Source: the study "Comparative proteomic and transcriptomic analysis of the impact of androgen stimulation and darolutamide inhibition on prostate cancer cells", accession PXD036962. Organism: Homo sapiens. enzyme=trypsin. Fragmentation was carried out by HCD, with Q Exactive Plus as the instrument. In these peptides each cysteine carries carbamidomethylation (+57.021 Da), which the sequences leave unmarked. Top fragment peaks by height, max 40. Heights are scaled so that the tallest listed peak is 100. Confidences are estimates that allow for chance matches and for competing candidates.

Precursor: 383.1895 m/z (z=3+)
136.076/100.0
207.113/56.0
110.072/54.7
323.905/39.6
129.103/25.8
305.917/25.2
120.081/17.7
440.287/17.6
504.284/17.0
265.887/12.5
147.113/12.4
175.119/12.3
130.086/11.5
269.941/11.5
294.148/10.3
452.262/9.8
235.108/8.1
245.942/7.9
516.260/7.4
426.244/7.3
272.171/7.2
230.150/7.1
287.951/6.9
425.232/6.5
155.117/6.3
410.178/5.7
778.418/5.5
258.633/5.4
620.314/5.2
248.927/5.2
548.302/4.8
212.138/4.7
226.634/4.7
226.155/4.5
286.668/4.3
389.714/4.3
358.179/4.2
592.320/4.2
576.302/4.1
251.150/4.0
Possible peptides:
1. AYASNHPIM(+15.99)K (very likely)
PTMs: oxidation on M9
Error: -2.2 ppm
Share of listed intensity explained: 59%
Cleavages seen: 4 of 9
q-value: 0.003
Protein match: Carboxypeptidase D (CPD, O75976)
Precursor neutral mass: 1146.547 Da
Order taken from the database: A1-Y2, A3-H6, P7-I8
Marked peaks: 136.08 Imm-Y, 207.11 a2, 110.07 Imm-H, 129.10 y1-H2O, 440.29 y4-CH4SO, 504.28 y4, 147.11 y1, 130.09 y1-NH3, 294.15 y2, 235.11 b2, 230.15 y2-CH4SO, 410.18 ASNH internal, 778.42 y7-CH4SO, 358.18 PIM(+15.99) internal